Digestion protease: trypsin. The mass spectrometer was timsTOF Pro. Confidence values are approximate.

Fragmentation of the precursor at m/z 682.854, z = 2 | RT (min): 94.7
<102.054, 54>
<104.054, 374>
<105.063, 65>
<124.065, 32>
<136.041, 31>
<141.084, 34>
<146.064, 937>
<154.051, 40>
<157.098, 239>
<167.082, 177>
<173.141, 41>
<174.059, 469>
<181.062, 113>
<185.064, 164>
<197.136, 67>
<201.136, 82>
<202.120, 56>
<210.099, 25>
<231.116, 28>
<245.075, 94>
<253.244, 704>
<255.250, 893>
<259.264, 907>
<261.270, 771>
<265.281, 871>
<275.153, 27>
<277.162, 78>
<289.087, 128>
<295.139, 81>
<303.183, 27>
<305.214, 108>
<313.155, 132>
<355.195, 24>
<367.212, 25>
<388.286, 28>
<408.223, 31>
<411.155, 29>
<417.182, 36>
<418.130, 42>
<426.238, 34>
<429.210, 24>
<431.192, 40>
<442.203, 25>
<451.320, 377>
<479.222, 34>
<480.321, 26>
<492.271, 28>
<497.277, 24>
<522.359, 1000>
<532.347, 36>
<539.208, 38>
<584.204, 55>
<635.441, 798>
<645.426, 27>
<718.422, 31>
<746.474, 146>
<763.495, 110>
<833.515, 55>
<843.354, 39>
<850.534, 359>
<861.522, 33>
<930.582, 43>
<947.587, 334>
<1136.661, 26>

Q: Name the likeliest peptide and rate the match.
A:
1. (ac)-MDEPSQLAK(tmtpro), 99%

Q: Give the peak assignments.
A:
m/z 102.054: imm E
m/z 104.054: imm M
m/z 146.064: a1
m/z 174.059: b1
m/z 245.075: int(DE)
m/z 289.087: b2
m/z 305.214: whole tag
m/z 418.130: b3
m/z 426.238: int(PSQL)
m/z 451.320: y1
m/z 497.277: int(PSQLA)
m/z 522.359: y2
m/z 584.204: b5-H2O
m/z 635.441: y3
m/z 746.474: y4-NH3
m/z 763.495: y4
m/z 833.515: y5-NH3
m/z 843.354: b7
m/z 850.534: y5
m/z 947.587: y6

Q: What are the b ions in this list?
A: b1, b2, b3 and b7.

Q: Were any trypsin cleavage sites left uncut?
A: Missed sites: 0.